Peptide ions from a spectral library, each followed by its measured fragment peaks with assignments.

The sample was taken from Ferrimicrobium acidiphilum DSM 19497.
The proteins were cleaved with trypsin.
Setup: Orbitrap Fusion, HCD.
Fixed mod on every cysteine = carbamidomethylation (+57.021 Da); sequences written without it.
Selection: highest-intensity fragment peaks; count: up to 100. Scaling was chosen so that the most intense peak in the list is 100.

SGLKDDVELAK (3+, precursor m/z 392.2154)
1) 117.066 : 13 = a2
2) 129.102 : 65 = y1-H2O
3) 130.086 : 26 = y1-NH3
4) 132.422 : 4
5) 136.242 : 3
6) 143.118 : 6
7) 145.061 : 12 = b2
8) 147.102 : 5
9) 147.113 : 40 = y1
10) 149.023 : 51
11) 152.754 : 4
12) 167.034 : 8
13) 173.391 : 26
14) 185.465 : 5
15) 200.140 : 10 = y2-H2O
16) 200.782 : 4
17) 215.140 : 12 = int. EL-CO
18) 218.150 : 46 = y2
19) 243.136 : 8 = int. EL
20) 280.496 : 5
21) 308.651 : 8 = b6 2+
22) 331.235 : 34 = y3
23) 335.678 : 5
24) 344.188 : 21
25) 359.160 : 13 = int. KDD
26) 442.268 : 38 = y4-H2O
27) 450.248 : 5 = y8-H2O 2+
28) 450.739 : 15 = y8-NH3 2+
29) 459.250 : 22 = y8 2+
30) 460.278 : 50 = y4
31) 468.279 : 5
32) 472.239 : 7 = int. LKDD
33) 483.255 : 6 = b5-H2O
34) 501.272 : 10 = b5
35) 515.795 : 10 = y9 2+
36) 529.267 : 12
37) 543.315 : 7
38) 544.308 : 24 = y10 2+
39) 598.283 : 10 = b6-H2O
40) 616.297 : 100 = b6
41) 674.371 : 9 = y6
42) 715.366 : 19 = b7
43) 771.397 : 9 = y7-H2O
44) 789.402 : 33 = y7
45) 844.402 : 5 = b8
46) 917.500 : 12 = y8
ID confidence: 99%